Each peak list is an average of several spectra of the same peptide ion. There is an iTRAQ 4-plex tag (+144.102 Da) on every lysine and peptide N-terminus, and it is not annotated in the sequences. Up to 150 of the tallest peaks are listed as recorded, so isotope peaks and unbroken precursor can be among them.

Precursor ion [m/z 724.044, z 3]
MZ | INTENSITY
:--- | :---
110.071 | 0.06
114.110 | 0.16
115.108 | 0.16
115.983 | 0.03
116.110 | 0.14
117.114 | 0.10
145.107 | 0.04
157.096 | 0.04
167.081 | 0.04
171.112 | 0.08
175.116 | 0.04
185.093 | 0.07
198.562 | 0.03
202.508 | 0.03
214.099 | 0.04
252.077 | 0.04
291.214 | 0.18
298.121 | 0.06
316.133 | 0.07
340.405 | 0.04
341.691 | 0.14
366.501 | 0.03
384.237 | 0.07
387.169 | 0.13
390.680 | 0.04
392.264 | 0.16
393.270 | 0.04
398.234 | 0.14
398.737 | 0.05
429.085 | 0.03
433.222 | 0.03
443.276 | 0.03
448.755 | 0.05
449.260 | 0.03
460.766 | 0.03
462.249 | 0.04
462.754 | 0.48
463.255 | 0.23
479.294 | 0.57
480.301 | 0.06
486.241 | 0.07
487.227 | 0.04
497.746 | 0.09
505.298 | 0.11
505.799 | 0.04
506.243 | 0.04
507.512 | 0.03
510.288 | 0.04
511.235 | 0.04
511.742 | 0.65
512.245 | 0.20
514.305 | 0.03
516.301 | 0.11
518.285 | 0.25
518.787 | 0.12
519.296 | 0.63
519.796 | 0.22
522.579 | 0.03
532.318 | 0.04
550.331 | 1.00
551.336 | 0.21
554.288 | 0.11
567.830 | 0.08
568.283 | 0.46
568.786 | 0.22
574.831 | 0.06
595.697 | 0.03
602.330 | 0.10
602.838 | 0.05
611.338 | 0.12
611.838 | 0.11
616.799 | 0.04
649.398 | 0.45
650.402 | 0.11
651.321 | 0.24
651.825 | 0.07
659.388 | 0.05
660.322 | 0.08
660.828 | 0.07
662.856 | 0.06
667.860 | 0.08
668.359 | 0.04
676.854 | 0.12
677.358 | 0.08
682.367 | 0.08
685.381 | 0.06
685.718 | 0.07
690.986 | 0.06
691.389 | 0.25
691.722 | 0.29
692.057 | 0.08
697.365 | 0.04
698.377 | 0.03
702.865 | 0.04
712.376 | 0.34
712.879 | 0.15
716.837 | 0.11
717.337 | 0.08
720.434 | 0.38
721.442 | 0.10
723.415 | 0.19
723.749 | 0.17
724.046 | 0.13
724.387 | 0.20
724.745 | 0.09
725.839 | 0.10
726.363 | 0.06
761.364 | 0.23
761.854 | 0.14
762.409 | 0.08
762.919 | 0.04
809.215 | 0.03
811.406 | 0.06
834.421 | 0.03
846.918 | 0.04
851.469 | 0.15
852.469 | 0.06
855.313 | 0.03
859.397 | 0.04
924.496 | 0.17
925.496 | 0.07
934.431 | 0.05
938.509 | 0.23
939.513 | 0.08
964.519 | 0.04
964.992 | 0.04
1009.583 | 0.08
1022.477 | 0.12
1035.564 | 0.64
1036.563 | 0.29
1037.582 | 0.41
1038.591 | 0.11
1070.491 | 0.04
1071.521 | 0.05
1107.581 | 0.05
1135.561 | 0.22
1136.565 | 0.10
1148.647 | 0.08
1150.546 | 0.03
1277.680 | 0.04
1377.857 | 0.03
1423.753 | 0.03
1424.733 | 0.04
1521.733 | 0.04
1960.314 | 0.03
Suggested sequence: SRQPS[Phospho]IELPSMAVASTK
Reliability: 0.98
Other candidates: -
Intensity explained: 82%; Protein: Lymphocyte-specific protein 1 (Lsp1, P19973); Location: 239-255
Interpreted peaks: 550.331 (y4) | 511.742 (b7 2+) | 1035.564 (y9) | 519.296 (b8-H3PO4 2+) | 479.294 (y3) | 462.754 (b7-H3PO4 2+) | 568.283 (b8 2+) | 649.398 (y5) | 1037.582 (b8-H3PO4) | 720.434 (y6) | 712.376 (b12-H3PO4 2+) | 691.722 (precursor-H3PO4 3+ isotope) | 1036.563 (y9 isotope) | 691.389 (precursor-H3PO4 3+) | 518.285 (y9 2+) | 651.321 (b10-H2O 2+) | 463.255 (b7-H3PO4 2+ isotope) | 938.509 (y8) | 761.364 (b12 2+) | 1135.561 (b8) | 519.796 (b8-H3PO4 2+ isotope) | 568.786 (b8 2+ isotope) | 551.336 (y4 isotope) | 724.387 (precursor 3+ isotope) | 512.245 (b7 2+ isotope) | 291.214 (y1) | 924.496 (b7-H3PO4) | 114.110 (reporter ion) | 392.264 (y2) | 115.108 (reporter ion) | 851.469 (y7) | 712.879 (b12-H3PO4 2+ isotope) | 341.691 (b5-H3PO4 2+) | 116.110 (reporter ion) | 761.854 (b12 2+ isotope) | 398.234 (b6-H3PO4 2+) | 724.046 (precursor 3+) | 387.169 (int(PSMA)) | 1022.477 (b7) | 611.338 (b10-H3PO4 2+) | 676.854 (b11-H3PO4 2+) | 518.787 (y9 2+ isotope) | 611.838 (b10-H3PO4 2+ isotope) | 716.837 (b11-H2O 2+) | 516.301 (b3) | 1038.591 (b8-H3PO4 isotope) | 650.402 (y5 isotope) | 721.442 (y6 isotope) | 1136.565 (b8 isotope) | 117.114 (reporter ion) | 725.839 (b11 2+) | 660.322 (b10 2+) | 717.337 (b11-H2O 2+ isotope) | 567.830 (b9-H3PO4 2+) | 692.057 (precursor-H3PO4 3+ 2nd isotope) | 939.513 (y8 isotope) | 171.112 (int(AV)) | 682.367 (b5-H3PO4) | 1148.647 (y10) | 677.358 (b11-H3PO4 2+ isotope) | 660.828 (b10 2+ isotope) | 651.825 (b10-H2O 2+ isotope) | 316.133 (int(PSM)) | 486.241 (int(PSMAV)) | 185.093 (int(PS)) | 925.496 (b7-H3PO4 isotope) | 852.469 (y7 isotope) | 574.831 (y10 2+) | 298.121 (int(PSM-H2O)) | 480.301 (y3 isotope) | 1107.581 (a8) | 398.737 (b6-H3PO4 2+ isotope) | 1521.733 (b12) | 145.107 (tag ion) | 157.096 (int(PS-CO)) | 1277.680 (y11) | 532.318 (y4-H2O) | 167.081 (int(PS-H2O)) | 390.680 (b5 2+) | 393.270 (y2 isotope) | 1423.753 (b12-H3PO4)

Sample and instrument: Species sampled: Mus musculus. Tandem mass spectra were obtained by HCD.